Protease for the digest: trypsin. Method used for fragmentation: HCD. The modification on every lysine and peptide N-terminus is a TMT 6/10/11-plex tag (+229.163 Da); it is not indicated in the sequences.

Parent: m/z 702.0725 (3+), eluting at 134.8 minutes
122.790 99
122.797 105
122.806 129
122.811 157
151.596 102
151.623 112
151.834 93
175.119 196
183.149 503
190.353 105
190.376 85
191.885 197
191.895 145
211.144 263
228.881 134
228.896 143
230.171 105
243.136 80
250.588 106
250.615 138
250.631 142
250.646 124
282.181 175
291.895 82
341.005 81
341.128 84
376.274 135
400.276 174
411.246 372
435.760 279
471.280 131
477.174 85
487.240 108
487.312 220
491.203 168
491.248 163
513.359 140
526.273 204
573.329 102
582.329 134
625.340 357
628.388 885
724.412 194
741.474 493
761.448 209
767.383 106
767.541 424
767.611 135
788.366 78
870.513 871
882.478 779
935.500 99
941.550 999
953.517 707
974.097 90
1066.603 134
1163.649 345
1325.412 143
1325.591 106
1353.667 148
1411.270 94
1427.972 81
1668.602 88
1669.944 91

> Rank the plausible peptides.
AVLDLEAPLAGTVVDVHR
Confidence: high

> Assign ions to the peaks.
b7 941.550 | b4 628.388 | b6 870.513 | y8 882.478 | y9 953.517 | internal PL-CO 183.149 | b5 741.474 | y3 411.246 | y5 625.340 | y11 1163.649 | internal PL 211.144 | y4 526.273 | y1 175.119 | y6 724.412 | internal APL 282.181 | b2 400.276 | b3 513.359 | y10 1066.603 | y11^2 582.329 | tag ion 230.171 | y11-H2O^2 573.329 | y9-H2O 935.500

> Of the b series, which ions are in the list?
b2, b3, b4, b5, b6 and b7.